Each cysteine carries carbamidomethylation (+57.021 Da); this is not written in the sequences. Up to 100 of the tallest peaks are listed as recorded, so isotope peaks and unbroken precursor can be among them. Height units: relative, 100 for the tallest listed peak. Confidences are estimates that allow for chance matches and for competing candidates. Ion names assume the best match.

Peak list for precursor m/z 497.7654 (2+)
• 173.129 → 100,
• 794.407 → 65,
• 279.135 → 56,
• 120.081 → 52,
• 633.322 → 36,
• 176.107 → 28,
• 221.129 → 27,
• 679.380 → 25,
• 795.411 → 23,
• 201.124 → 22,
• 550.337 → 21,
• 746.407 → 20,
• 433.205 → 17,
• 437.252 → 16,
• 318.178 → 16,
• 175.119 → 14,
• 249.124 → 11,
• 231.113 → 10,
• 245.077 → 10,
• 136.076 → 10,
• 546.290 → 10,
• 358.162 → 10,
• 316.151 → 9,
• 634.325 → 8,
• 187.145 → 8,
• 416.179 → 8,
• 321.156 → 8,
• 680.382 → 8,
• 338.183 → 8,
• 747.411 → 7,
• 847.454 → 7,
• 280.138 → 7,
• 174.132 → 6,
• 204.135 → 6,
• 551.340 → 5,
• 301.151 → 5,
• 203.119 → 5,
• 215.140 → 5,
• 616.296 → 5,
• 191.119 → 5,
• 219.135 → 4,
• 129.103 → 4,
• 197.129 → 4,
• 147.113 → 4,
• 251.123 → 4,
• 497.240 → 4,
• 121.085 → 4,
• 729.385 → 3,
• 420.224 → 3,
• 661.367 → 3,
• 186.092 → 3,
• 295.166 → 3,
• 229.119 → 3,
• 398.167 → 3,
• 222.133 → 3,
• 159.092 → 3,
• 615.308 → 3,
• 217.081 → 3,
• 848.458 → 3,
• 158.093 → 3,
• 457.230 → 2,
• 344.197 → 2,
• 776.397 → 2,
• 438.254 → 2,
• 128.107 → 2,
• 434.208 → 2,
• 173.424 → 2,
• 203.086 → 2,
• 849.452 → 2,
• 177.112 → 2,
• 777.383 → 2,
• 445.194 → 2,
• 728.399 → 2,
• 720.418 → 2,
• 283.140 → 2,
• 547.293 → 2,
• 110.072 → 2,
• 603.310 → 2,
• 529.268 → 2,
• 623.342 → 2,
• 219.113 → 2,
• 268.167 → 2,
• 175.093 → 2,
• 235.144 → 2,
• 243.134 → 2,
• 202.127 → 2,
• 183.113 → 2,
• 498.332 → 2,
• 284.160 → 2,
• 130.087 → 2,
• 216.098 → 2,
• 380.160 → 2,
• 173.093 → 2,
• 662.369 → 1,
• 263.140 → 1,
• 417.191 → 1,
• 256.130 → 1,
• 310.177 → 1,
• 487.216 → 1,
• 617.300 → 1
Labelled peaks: 175.119 -> y1 +R, 338.183 -> y2 +Y, 437.252 -> y3 +V, 550.337 -> y4 +I, 679.380 -> y5 +E, 794.407 -> y6 +D, 201.124 -> b2 +SL, 316.151 -> b3 +D, 445.194 -> b4 +E, 158.093 -> y1-NH3, 321.156 -> y2-NH3, 420.224 -> y3-NH3, 661.367 -> y5-H2O, 776.397 -> y6-H2O, 777.383 -> y6-NH3, 183.113 -> b2-H2O, 173.129 -> a2, 215.140 -> int EI-CO, 217.081 -> int DE-CO, 229.119 -> int LD, 235.144 -> int VY-CO, 243.134 -> int EI, 245.077 -> int DE, 263.140 -> int VY, 358.162 -> int LDE, 457.230 -> int DEIV, 136.076 -> imm Y, 174.132 -> a2+i, 202.127 -> b2+i, 438.254 -> y3+i, 551.340 -> y4+i, 662.369 -> y5-H2O+i, 680.382 -> y5+i, 795.411 -> y6+i
Peptide: SLDEIVYR
How sure: high, 99%
PTMs: none
Cleavages seen: 6 of 7
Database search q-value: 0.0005
Cleavage: one end was not made by the enzyme
Residues whose order the peaks leave open: S1-L2

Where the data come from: The origin of the sample is Arabidopsis thaliana. Sample conditions: strain: T87 cell line; material: cultured cells; genotype: stably expressing 3xFLAG-10xHis-NRPE1 and GFP; extract: anti-FLAG affinity purified Pol V complex; medium: JPL3 medium. Protease used: trypsin. Measured on Q Exactive (HCD).